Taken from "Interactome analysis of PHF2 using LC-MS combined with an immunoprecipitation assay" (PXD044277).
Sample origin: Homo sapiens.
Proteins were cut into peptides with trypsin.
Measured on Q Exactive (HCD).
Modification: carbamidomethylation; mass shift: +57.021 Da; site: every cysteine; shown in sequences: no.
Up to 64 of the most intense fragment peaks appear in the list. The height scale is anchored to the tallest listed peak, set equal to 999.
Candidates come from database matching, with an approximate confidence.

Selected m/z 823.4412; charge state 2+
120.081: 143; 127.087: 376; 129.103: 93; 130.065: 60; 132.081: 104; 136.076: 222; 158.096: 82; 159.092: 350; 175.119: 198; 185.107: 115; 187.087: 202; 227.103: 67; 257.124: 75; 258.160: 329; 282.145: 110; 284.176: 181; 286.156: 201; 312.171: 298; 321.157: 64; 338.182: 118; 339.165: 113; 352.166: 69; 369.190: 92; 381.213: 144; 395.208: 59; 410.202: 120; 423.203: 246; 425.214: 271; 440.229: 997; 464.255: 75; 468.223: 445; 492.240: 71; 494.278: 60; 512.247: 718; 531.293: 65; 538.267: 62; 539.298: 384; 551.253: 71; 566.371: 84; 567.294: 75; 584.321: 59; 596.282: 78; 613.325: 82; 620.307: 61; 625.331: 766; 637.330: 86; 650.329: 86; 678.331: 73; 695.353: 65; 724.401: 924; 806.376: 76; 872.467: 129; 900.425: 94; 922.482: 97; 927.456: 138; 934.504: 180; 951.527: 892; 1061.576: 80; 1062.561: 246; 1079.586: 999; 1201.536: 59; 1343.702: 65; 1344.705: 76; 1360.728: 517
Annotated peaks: y1 (175.119) | y2 (338.182) | y3 (425.214) | y4 (512.247) | y5 (625.331) | y6 (724.401) | y8 (951.527) | y9 (1079.586) | y12 (1360.728) | b2 (286.156) | b5 (567.294) | b6 (695.353) | b8 (922.482) | y2-NH3 (321.157) | y8-NH3 (934.504) | y9-H2O (1061.576) | y9-NH3 (1062.561) | y9-H2O++ (531.293) | y12-NH3 (1343.702) | b6-NH3 (678.331) | a2 (258.160) | a5 (539.298) | int(QQ) (257.124) | int(D[-18.0106]LA) (282.145) | int(D[-18.0106]LAQ) (410.202) | int(WD[-18.0106]LA) (468.223) | imm(Y) (136.076) | imm(W) (159.092) | y12-NH3 iso1 (1344.705)
Hits:
1. VWD[-18.0106]LAQQVVLSSYR 0.85
PTMs: dehydration on D3 | Theoretical neutral mass: 1644.8624 Da | Precursor error: +3.3 ppm | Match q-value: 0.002 | Taxon: Homo sapiens | Precursor neutral mass: 1644.868 Da